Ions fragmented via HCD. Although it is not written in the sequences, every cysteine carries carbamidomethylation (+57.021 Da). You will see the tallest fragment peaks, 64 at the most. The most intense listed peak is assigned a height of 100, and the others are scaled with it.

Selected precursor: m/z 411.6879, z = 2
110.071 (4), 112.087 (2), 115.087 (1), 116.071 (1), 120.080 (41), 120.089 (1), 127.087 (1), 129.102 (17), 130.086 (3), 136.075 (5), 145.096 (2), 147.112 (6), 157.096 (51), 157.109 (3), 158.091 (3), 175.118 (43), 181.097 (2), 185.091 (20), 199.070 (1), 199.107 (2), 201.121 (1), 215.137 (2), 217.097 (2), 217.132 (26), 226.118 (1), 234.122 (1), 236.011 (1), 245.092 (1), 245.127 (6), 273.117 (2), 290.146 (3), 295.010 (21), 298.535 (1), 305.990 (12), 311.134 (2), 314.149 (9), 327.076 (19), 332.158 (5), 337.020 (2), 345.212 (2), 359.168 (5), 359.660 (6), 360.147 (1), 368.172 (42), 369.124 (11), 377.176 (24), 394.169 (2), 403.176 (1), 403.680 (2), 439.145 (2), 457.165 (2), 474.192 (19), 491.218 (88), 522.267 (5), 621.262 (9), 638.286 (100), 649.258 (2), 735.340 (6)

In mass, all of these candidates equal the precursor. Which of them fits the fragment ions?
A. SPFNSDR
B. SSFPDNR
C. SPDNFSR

Answer: A
b and y ions matched to peaks: 9 for A, 3 for B and 5 for C.

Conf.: confident, 99%
Peak assignments:
  112.087 immonium R-NH3
  120.080 immonium F
  157.096 a2
  157.109 y1-H2O
  158.091 y1-NH3
  175.118 y1
  185.091 b2
  217.132 internal PF-CO
  245.127 internal PF
  273.117 y2-NH3
  290.146 y2
  311.134 y5-NH3++
  314.149 b3-H2O
  332.158 b3
  359.168 y3-H2O
  359.660 y6-NH3++
  360.147 y3-NH3
  368.172 y6++
  377.176 y3
  403.176 precursor-NH3++
  474.192 y4-NH3
  491.218 y4
  621.262 y5-NH3
  638.286 y5
  735.340 y6